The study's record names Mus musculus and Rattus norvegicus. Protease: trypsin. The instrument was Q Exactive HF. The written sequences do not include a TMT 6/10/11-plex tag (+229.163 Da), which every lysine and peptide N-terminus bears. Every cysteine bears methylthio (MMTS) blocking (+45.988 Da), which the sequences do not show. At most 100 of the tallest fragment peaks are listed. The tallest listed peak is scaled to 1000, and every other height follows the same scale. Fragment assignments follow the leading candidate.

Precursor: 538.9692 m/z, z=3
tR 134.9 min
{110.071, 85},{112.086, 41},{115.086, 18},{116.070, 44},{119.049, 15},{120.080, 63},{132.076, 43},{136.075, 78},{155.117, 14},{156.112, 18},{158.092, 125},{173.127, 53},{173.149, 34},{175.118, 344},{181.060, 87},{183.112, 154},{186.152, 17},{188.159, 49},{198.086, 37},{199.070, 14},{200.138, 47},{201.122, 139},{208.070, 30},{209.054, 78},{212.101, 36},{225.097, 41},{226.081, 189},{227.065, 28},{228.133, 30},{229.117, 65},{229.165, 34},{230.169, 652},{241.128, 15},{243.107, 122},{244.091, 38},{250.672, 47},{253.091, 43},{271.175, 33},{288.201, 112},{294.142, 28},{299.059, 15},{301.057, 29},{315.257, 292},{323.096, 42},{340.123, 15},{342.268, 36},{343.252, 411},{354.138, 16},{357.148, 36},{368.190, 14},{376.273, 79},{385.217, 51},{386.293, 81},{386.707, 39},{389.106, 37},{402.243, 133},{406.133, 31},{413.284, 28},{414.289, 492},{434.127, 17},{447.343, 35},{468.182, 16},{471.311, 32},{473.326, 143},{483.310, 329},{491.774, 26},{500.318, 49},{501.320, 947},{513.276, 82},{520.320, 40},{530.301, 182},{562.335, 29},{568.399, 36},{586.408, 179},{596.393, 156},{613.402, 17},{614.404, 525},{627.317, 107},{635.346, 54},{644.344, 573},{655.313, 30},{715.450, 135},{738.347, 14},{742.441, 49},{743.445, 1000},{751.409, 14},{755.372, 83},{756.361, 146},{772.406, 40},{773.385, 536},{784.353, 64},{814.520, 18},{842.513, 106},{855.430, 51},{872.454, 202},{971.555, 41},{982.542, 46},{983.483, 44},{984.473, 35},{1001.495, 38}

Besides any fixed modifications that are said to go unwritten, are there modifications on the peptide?
None.

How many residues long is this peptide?
12 residues in total.

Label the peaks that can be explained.
imm(R-NH3) (112.086), y(1)-NH3 (158.092), internal SL-CO (173.127), y(1) (175.118), internal SL-H2O (183.112), internal NL-CO (200.138), internal SL (201.122), internal EN-H2O (226.081), internal NL (228.133), internal EV (229.117), tag ion (230.169), internal NQ (243.107), internal EN (244.091), y(2)-NH3 (271.175), y(2) (288.201), a(1) (315.257), b(1) (343.252), internal NQN (357.148), y(3)-NH3 (385.217), a(2) (386.293), y(3) (402.243), b(2) (414.289), a(3) (473.326), b(3)-H2O (483.310), b(3) (501.320), y(4)-NH3 (513.276), y(4) (530.301), a(4) (586.408), b(4)-H2O (596.393), b(4) (614.404), y(5)-NH3 (627.317), y(5) (644.344), a(5) (715.450), b(5) (743.445), y(6)-H2O (755.372), y(6)-NH3 (756.361), y(6) (773.385), a(6) (814.520), b(6) (842.513), y(7)-NH3 (855.430), y(7) (872.454), b(7) (971.555), y(8)-H2O (983.483), y(8)-NH3 (984.473), y(8) (1001.495)

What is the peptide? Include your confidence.
IASLEVENQNLR - 0.99

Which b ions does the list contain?
b1, b2, b3, b4, b5, b6 and b7.

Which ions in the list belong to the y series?
y1, y2, y3, y4, y5, y6, y7 and y8.

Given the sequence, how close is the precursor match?
Computed m/z 538.9719, giving -5.1 ppm error.

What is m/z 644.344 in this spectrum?
For m/z 644.344, the assignment is y(5): the last 5 residues (NQNLR), charge 1+.